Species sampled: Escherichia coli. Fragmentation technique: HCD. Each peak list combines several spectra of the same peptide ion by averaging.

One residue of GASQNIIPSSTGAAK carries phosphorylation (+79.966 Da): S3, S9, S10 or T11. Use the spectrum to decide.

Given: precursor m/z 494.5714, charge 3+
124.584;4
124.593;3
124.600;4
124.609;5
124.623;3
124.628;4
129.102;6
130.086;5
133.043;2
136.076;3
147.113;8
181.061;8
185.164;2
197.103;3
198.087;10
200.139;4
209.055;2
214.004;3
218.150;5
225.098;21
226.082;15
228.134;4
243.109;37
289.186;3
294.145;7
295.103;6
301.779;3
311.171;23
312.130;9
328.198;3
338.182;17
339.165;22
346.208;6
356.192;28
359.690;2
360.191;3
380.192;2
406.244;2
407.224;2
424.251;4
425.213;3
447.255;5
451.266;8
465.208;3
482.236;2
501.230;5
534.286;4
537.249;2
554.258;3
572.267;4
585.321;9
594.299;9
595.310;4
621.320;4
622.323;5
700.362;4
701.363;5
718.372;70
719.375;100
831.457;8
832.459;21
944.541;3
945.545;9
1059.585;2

Looking at y7 at 621.320, y8 at 718.372 and y9 at 831.457, the match is with S3, not with S9. Judged by y6 at 534.286, y8 at 718.372 and y9 at 831.457, the fit is to S3 and not to S10. With the modification on S3 there is a fit to y5 at 447.255, y8 at 718.372 and y9 at 831.457; with it on T11 there is not. It sits on S3: GAS[Phospho]QNIIPSSTGAAK.

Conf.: 99%
Annotation: y1 at 147.113, y2 at 218.150, y3 at 289.186, y4 at 346.208, y5 at 447.255, y6 at 534.286, y7 at 621.320, y8 at 718.372, y8++ at 359.690, y9 at 831.457, y10 at 944.541, y1-H2O at 129.102, y1-NH3 at 130.086, y2-H2O at 200.139, y4-H2O at 328.198, y8-H2O at 700.362, y9-H2O++ at 407.224, b3-H3PO4 at 198.087, internal QNI at 356.192, internal PSSTGA at 501.230